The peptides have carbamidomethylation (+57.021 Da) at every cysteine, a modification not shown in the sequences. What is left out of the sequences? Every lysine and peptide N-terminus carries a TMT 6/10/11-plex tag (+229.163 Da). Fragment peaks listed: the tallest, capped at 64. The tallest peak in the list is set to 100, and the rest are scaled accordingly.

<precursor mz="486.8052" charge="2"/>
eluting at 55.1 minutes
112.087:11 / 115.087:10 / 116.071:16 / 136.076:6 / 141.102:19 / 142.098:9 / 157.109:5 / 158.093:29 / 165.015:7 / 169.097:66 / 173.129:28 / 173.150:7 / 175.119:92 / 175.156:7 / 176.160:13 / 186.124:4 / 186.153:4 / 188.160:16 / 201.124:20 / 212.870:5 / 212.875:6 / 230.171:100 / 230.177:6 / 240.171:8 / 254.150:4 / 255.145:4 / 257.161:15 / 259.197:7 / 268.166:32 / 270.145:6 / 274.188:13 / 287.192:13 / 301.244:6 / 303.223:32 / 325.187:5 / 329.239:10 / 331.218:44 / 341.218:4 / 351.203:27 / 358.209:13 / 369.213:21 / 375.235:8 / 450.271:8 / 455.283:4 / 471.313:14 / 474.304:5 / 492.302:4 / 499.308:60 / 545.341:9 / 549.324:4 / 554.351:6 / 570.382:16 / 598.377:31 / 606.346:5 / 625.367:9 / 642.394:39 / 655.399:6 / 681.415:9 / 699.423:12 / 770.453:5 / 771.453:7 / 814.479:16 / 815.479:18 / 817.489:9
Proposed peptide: TPAVTVR
Probability correct: 0.99
Mods: only the fixed ones
Chemical formula: C40[13C]4H78N11[15N]O12
Monoisotopic mass: 971.5967 Da
Intensity explained: 71%
Source protein: Nucleosomal histone kinase 1 (ball, Q7KRY6)
Precursor neutral mass: 971.596 Da
Peak identities:
112.087:11 [imm R-NH3] / 115.087:10 [?] / 116.071:16 [?] / 136.076:6 [?] / 141.102:19 [internal PA-CO] / 142.098:9 [?] / 157.109:5 [y1-H2O] / 158.093:29 [y1-NH3] / 165.015:7 [?] / 169.097:66 [internal PA] / 173.129:28 [internal VT-CO] / 173.150:7 [?] / 175.119:92 [y1] / 175.156:7 [?] / 176.160:13 [?] / 186.124:4 [?] / 186.153:4 [?] / 188.160:16 [?] / 201.124:20 [internal VT] / 212.870:5 [?] / 212.875:6 [?] / 230.171:100 [cleaved tag] / 230.177:6 [?] / 240.171:8 [?] / 254.150:4 [?] / 255.145:4 [?] / 257.161:15 [y2-NH3] / 259.197:7 [?] / 268.166:32 [internal PAV] / 270.145:6 [?] / 274.188:13 [y2] / 287.192:13 [?] / 301.244:6 [?] / 303.223:32 [a1] / 325.187:5 [?] / 329.239:10 [?] / 331.218:44 [b1] / 341.218:4 [?] / 351.203:27 [?] / 358.209:13 [y3-NH3] / 369.213:21 [internal PAVT] / 375.235:8 [y3] / 450.271:8 [?] / 455.283:4 [?] / 471.313:14 [a3] / 474.304:5 [y4] / 492.302:4 [?] / 499.308:60 [b3] / 545.341:9 [y5] / 549.324:4 [?] / 554.351:6 [?] / 570.382:16 [a4] / 598.377:31 [b4] / 606.346:5 [?] / 625.367:9 [y6-NH3] / 642.394:39 [y6] / 655.399:6 [?] / 681.415:9 [b5-H2O] / 699.423:12 [b5] / 770.453:5 [?] / 771.453:7 [?] / 814.479:16 [?] / 815.479:18 [?] / 817.489:9 [?]

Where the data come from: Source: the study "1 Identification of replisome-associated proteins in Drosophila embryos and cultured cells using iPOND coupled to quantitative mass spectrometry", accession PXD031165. Sample organism: Drosophila melanogaster. Experimental condition: material: whole embryos; time: 3-5 h after egg laying (post-MZT); extract: iPOND streptavidin pull-down of EdU-labelled nascent chromatin; multiplexed conditions: EdU pulse and thymidine chase replicates. The protease here was trypsin. MS2 fragmentation method: HCD.